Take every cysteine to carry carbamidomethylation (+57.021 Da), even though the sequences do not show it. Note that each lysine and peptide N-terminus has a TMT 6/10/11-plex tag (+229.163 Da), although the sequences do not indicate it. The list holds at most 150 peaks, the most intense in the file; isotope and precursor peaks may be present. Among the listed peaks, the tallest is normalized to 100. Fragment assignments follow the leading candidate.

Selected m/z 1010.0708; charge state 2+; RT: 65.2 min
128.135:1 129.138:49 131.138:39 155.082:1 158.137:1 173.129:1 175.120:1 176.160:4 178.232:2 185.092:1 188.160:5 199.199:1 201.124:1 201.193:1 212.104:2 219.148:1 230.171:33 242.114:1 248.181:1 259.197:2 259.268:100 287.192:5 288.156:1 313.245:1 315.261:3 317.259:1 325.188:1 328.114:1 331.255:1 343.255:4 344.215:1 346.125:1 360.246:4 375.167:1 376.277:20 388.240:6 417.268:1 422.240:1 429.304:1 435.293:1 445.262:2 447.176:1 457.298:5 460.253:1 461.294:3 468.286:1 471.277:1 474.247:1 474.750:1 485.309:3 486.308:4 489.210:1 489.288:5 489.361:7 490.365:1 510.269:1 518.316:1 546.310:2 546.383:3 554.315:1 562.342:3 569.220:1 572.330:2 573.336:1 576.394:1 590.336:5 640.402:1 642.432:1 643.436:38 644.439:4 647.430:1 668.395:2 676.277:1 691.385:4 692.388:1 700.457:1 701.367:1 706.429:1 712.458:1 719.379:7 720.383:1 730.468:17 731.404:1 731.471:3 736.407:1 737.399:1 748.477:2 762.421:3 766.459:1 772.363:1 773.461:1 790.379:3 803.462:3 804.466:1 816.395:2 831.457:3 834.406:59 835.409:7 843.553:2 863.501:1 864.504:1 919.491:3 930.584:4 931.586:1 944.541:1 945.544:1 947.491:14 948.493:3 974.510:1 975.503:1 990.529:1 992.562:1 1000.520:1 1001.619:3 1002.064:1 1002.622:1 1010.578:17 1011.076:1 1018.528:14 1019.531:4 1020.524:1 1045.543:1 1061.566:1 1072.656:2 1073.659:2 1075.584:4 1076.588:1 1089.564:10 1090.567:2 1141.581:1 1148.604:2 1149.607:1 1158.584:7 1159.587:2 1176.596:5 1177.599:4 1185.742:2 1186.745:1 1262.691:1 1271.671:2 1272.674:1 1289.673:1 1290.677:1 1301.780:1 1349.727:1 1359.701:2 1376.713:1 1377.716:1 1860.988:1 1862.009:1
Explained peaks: [(376.277, "y1"), (489.361, "y2"), (546.383, "y3"), (643.436, "y4"), (730.468, "y5"), (843.553, "y6"), (930.584, "y7"), (1001.619, "y8"), (1072.656, "y9"), (1185.742, "y10"), (287.192, "b1"), (388.240, "b2"), (489.288, "b3"), (590.336, "b4"), (719.379, "b5"), (834.406, "b6"), (947.491, "b7"), (1018.528, "b8"), (1089.564, "b9"), (1176.596, "b10"), (1289.673, "b11"), (1376.713, "b12"), (712.458, "y5-H2O"), (471.277, "b3-H2O"), (572.330, "b4-H2O"), (701.367, "b5-H2O"), (816.395, "b6-H2O"), (1000.520, "b8-H2O"), (1158.584, "b10-H2O"), (1271.671, "b11-H2O"), (259.197, "a1"), (360.246, "a2"), (461.294, "a3"), (562.342, "a4"), (691.385, "a5"), (919.491, "a7"), (990.529, "a8"), (1061.566, "a9"), (1148.604, "a10"), (155.082, "int. PG"), (173.129, "int. SI-CO"), (185.092, "int. SP"), (201.124, "int. SI"), (242.114, "int. SPG"), (288.156, "int. SIS"), (328.114, "int. TED-H2O"), (346.125, "int. TED"), (447.176, "int. TTED"), (230.171, "cleaved tag"), (128.135, "reporter"), (129.138, "reporter"), (131.138, "reporter"), (490.365, "y2 isotope"), (573.336, "b4-H2O isotope"), (644.439, "y4 isotope"), (692.388, "a5 isotope"), (720.383, "b5 isotope"), (731.471, "y5 isotope"), (835.409, "b6 isotope"), (931.586, "y7 isotope"), (948.493, "b7 isotope"), (1002.622, "y8 isotope"), (1019.531, "b8 isotope"), (1073.659, "y9 isotope"), (1090.567, "b9 isotope"), (1149.607, "a10 isotope"), (1159.587, "b10-H2O isotope"), (1177.599, "b10 isotope"), (1186.745, "y10 isotope"), (1272.674, "b11-H2O isotope"), (1290.677, "b11 isotope"), (1377.716, "b12 isotope")]
Candidate: GTTTEDIAASISPGLK
Conf.: very high
Close rivals: -
PTMs: only the fixed ones
Formula: C82[13C]8H153N19[15N]2O30
Share of listed intensity explained: 67%
Source protein: Threonine--tRNA ligase 1 (thrS, P18255)
Taxon: Bacillus subtilis
Observed mass: 2018.127 Da
Probably co-isolated: INPNYLPDDTASIK (2+, m/z 1010.07): b2 457.298, y3 576.394, y4 647.430, b4 668.395, y5 748.477, b5 831.457, y6 863.501, b6 944.541, y8 1075.584

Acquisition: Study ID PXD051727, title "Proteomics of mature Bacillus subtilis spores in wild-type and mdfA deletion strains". The biological source of the sample is Bacillus subtilis PY79. Conditions of this sample: strain: PY79; material: mature spores; extract: high pH reversed-phase peptide fraction; fraction: 4. Protease: trypsin. Run on Orbitrap Fusion.